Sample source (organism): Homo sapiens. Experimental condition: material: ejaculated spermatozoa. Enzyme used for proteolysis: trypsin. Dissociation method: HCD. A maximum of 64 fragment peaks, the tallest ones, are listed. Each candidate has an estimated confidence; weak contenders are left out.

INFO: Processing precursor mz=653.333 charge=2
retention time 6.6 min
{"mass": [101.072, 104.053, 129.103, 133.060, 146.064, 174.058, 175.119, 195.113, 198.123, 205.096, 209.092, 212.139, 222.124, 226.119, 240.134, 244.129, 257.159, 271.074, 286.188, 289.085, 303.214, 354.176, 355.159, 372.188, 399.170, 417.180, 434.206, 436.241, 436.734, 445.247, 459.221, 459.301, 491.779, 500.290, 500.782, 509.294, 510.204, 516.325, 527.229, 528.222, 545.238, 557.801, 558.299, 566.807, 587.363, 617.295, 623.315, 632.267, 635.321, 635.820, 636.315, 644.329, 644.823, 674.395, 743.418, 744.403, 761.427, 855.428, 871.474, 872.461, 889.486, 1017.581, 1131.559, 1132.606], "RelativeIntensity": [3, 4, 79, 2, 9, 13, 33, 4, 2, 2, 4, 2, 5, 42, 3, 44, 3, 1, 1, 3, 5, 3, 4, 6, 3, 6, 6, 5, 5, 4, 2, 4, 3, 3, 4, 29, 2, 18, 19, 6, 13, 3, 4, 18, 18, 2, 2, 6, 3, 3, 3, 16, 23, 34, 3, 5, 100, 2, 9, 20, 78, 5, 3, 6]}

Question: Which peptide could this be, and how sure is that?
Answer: {"[Acetyl]-MDKQSSAGGVKR": "99%"}

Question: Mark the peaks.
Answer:
101.072,Imm-Q
104.053,Imm-M
146.064,a1
174.058,b1
175.119,y1
244.129,internal-DK
257.159,internal-KQ
271.074,b2-H2O
286.188,y2-NH3
289.085,b2
303.214,y2
372.188,internal-DKQ
399.170,b3-H2O
417.180,b3
436.241,y9-H2O++
436.734,y9-NH3++
445.247,y9++
459.221,internal-DKQS
459.301,y4
500.290,y10-H2O++
500.782,y10-NH3++
509.294,y10++
516.325,y5
527.229,b4-H2O
545.238,b4
557.801,y11-H2O++
558.299,y11-NH3++
566.807,y11++
587.363,y6
632.267,b5
644.329,precursor-H2O++
644.823,precursor-NH3++
674.395,y7
743.418,y8-H2O
744.403,y8-NH3
761.427,y8
871.474,y9-H2O
872.461,y9-NH3
889.486,y9
1017.581,y10
1132.606,y11

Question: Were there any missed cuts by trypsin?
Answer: 2, located after K3 and K11.

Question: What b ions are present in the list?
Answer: b1, b2, b3, b4 and b5.

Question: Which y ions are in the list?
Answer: y1, y2, y4, y5, y6, y7, y8, y9, y10 and y11.

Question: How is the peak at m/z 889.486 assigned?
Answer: m/z 889.486 is due to y9, that is, the last 9 residues (QSSAGGVKR), charge 1+.